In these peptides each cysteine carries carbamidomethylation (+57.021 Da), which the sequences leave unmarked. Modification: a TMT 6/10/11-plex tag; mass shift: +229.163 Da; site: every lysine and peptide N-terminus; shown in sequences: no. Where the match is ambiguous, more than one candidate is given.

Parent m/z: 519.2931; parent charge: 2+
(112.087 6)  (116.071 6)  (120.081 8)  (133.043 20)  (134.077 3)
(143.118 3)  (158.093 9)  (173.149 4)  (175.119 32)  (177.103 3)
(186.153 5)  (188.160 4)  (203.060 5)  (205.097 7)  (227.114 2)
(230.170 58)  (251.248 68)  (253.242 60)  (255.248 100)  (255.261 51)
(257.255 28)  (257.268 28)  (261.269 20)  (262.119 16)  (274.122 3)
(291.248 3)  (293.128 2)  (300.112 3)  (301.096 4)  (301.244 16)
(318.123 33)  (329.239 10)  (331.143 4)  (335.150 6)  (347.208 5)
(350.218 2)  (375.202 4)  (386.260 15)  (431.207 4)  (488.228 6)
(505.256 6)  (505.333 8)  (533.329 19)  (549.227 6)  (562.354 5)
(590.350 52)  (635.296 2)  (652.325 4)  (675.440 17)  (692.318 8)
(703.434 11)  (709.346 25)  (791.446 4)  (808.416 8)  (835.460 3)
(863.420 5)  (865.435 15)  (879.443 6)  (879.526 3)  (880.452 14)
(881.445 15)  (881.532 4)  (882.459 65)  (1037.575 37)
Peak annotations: y_1 = 175.119, y_2 = 335.150, y_4 = 505.256, y_5 = 652.325, y_6 = 709.346, b_1 = 329.239, b_2 = 386.260, b_3 = 533.329, b_4 = 590.350, b_5 = 703.434, y_1-NH3 = 158.093, y_2-NH3 = 318.123, y_3-NH3 = 431.207, y_4-NH3 = 488.228, y_5-NH3 = 635.296, y_6-NH3 = 692.318, a_1 = 301.244, a_3 = 505.333, a_4 = 562.354, a_5 = 675.440, precursor = 1037.575, internal GFG = 262.119, internal GLC = 331.143, internal GFGL = 375.202, imm. R-NH3 = 112.087, imm. F = 120.081, imm. C(cam) = 133.043, intact tag = 230.170
ID: VGFGLCR (confidence 99%)
Mods: only the fixed ones
Elemental formula: C43[13C]4H77N12[15N]O11S
Calculated mass: 1036.5691 Da
Error: +2.5 ppm
Share of listed intensity explained: 44%
Residues the ladder does not order: none

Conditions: Sample species: Cyprinodon variegatus. Proteolysis: trypsin. Instrument of acquisition: LTQ Orbitrap Elite.